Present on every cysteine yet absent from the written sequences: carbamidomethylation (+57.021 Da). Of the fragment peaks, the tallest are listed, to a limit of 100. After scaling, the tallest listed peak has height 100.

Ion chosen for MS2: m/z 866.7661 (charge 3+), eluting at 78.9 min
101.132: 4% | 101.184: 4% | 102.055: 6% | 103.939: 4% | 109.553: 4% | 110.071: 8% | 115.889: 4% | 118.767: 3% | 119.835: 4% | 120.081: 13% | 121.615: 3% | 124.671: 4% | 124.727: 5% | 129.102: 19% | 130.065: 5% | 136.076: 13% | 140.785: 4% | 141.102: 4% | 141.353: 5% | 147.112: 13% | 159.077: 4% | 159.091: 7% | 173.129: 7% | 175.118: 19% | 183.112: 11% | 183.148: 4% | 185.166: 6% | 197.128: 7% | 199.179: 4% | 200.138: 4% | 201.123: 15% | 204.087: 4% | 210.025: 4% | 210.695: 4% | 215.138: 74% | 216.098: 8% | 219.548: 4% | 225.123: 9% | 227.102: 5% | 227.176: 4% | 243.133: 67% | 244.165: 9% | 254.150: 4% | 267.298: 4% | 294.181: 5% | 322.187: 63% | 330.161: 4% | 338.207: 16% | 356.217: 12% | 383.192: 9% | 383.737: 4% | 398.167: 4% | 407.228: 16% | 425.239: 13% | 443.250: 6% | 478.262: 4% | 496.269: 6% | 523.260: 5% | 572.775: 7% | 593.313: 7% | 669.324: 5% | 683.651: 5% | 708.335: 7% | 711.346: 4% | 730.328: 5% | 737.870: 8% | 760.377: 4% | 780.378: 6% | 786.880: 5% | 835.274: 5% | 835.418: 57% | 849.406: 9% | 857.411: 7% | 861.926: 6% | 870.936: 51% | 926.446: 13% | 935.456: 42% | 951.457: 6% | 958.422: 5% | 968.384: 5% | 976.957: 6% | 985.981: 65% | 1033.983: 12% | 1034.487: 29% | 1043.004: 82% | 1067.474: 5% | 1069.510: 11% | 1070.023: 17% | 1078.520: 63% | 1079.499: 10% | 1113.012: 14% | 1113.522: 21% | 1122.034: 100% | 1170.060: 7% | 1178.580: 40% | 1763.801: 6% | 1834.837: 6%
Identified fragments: 175.118 y1 +R | 322.187 y2 +F | 593.313 y4 +RD | 708.335 y5 +D | 572.775 y9++ | 835.418 y14++ | 870.936 y15++ +A | 935.456 y16++ +E | 985.981 y17++ +T | 1043.004 y18++ +N | 1078.520 y19++ +A | 1122.034 y20++ +S | 1178.580 y21++ +L | 243.133 b2 +EI | 356.217 b3 +L | 443.250 b4 +S | 861.926 y15-H2O++ | 926.446 y16-H2O++ | 1034.487 y18-NH3++ | 1069.510 y19-H2O++ | 1113.522 y20-NH3++ | 1170.060 y21-NH3++ | 225.123 b2-H2O | 338.207 b3-H2O | 425.239 b4-H2O | 102.055 a1 | 215.138 a2 | 159.077 internal SA | 173.129 internal LS-CO | 183.112 internal LS-H2O | 199.179 internal IL-CO | 201.123 internal LS | 216.098 internal NT | 227.176 internal IL | 110.071 immonium H | 120.081 immonium F
Sequence: EILSANTEAPLSVEALHDDRDFR [99%]
Modifications: none
Molecular formula: C111H176N32O40
Calculated monoisotopic mass: 2597.2722 Da
Precursor error: +1.7 ppm
Share of listed intensity explained: 72%
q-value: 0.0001
Neutral mass: 2597.276 Da

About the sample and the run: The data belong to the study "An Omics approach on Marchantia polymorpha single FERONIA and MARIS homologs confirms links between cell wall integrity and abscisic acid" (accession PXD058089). The analysed material came from Marchantia polymorpha. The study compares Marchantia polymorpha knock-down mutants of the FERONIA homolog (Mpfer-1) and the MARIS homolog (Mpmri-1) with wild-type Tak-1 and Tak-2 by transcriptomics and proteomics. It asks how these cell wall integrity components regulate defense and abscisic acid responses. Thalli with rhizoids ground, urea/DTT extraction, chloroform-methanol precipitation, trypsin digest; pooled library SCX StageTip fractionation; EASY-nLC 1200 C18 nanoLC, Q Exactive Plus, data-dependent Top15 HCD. Conditions of this sample: run type: fraction series; material: thallus with rhizoids; pooled conditions: Tak-1, Tak-2, Mpfer-1, Mpmri-1; extract: strong cation exchange fractionation; fraction: SCX fraction 8. Peptides were generated by digestion with trypsin. Measured on Q Exactive Plus (HCD).